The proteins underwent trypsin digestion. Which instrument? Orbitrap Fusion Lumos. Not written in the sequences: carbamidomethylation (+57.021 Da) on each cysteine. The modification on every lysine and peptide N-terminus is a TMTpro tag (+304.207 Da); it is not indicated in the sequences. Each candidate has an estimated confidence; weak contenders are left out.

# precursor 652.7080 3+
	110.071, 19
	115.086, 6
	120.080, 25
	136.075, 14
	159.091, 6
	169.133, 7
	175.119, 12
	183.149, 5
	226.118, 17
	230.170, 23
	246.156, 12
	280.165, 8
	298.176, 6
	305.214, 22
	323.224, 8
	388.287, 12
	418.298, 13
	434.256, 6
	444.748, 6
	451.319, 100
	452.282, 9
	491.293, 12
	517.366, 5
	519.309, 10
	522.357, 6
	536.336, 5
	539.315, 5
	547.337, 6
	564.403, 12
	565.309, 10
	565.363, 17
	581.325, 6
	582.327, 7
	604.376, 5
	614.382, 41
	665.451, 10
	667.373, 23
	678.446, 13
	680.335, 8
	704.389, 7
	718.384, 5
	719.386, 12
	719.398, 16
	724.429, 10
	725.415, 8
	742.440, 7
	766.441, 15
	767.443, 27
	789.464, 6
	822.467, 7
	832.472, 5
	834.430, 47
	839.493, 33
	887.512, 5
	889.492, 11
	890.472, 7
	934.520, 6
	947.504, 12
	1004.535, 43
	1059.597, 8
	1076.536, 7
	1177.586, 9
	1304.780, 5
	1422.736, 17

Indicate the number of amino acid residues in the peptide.
11 residues long.

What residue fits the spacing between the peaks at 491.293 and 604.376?
The distance between the peaks is 113.083, which fits the residue mass of leucine or isoleucine (L/I), 113.084.

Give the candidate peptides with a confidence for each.
WLDDIGLPQYK
Estimated confidence: 0.99
Competing matches: n/a

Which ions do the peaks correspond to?
451.319 (y1+), 614.382 (y2+), 742.440 (y3+), 839.493 (y4+), 491.293 (b1+), 604.376 (b2+), 719.398 (b3+), 834.430 (b4+), 1004.535 (b6+), 724.429 (y3-H2O+), 725.415 (y3-NH3+), 822.467 (y4-NH3+), 226.118 (int. PQ), 136.075 (Imm-Y), 159.091 (Imm-W), 305.214 (cleaved tag)

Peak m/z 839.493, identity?
m/z: 839.493 | Ion: y4+ | Description: the last 4 residues (PQYK), charge 1+